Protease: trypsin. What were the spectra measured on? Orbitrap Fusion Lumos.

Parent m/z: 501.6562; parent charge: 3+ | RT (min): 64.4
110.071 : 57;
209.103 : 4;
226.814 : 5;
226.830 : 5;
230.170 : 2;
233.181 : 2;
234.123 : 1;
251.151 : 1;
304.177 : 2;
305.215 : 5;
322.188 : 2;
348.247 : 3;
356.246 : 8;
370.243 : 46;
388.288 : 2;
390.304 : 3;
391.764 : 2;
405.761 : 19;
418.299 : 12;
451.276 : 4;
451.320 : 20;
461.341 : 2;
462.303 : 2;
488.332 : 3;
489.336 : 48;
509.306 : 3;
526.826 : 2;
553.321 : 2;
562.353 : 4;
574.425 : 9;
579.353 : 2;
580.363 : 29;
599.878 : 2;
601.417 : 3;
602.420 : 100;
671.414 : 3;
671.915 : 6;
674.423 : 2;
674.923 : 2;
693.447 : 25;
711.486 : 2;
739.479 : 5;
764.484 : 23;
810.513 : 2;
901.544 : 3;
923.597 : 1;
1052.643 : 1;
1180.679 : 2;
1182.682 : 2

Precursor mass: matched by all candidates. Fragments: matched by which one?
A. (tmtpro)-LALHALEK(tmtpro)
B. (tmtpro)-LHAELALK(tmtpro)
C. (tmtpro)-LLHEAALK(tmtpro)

Answer: A
Ion matches (b and y): 17 for A, 4 for B and 4 for C.

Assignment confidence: very strong
Interpreted peaks: 451.32: y1, 580.36: y2, 693.45: y3, 764.48: y4, 901.54: y5, 451.28: y5^2+, 418.30: b1, 489.34: b2, 602.42: b3, 739.48: b4, 370.24: b4^2+, 810.51: b5, 405.76: b5^2+, 923.60: b6, 462.30: b6^2+, 1052.64: b7, 526.83: b7^2+, 562.35: y2-H2O, 390.30: a1, 461.34: a2, 574.43: a3, 711.49: a4, 209.10: internal HA, 251.15: internal LH, 322.19: internal ALH, 110.07: imm. H, 305.22: cleaved tag